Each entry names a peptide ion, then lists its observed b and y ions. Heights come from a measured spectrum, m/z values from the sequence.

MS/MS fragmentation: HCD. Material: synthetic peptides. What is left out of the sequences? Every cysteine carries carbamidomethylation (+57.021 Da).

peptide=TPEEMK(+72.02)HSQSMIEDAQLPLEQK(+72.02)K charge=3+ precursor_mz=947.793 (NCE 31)
147.113 288 y1
328.150 36 b3
347.229 165 y2
407.737 113 y6++
457.193 67 b4
464.279 129 y7++
475.287 104 y3
506.724 28 b8++
570.753 79 b9++
588.233 84 b5
604.330 64 y4
614.269 140 b10++
679.789 54 b11++
717.414 132 y5
742.404 27 y12++
788.349 60 b6
800.853 45 b13++
807.924 19 y13++
814.467 999 y6
851.440 26 y14++
858.366 198 b14++
893.885 54 b15++
927.551 195 y7
1014.456 9 b17++
1055.609 67 y8
1126.647 63 y9
1140.499 68 b9
1193.093 12 y19++
1227.531 14 b10
1241.674 44 y10
1358.572 76 b11
1370.716 20 y11
1471.656 52 b12
1614.841 34 y13
1715.725 6 b14

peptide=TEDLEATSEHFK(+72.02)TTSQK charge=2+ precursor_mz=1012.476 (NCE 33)
147.113 195 y1
231.098 412 b2
346.124 999 b3
362.203 158 y3
459.209 155 b4
463.251 121 y4
564.299 170 y5
764.415 152 y6
911.483 221 y7
1048.542 226 y8
1365.664 196 y11

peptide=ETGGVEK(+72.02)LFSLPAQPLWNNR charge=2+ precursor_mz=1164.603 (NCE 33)
175.119 37 y1
231.098 7 b2
288.119 2 b3
289.162 32 y2
345.140 24 b4
403.205 76 y3
444.209 55 b5
573.251 29 b6
589.284 66 y4
617.322 3 b11++
702.368 12 y5
773.368 62 b7
799.421 399 y6
886.452 42 b8
927.480 53 y7
998.517 30 y8
1033.520 13 b9
1077.547 8 b19++
1095.569 999 y9
1120.552 7 b10
1208.653 146 y10
1233.636 4 b11
1295.686 287 y11
1442.754 315 y12
1555.838 136 y13
1739.921 2 b16
1755.954 40 y14
1884.997 25 y15
1984.065 3 y16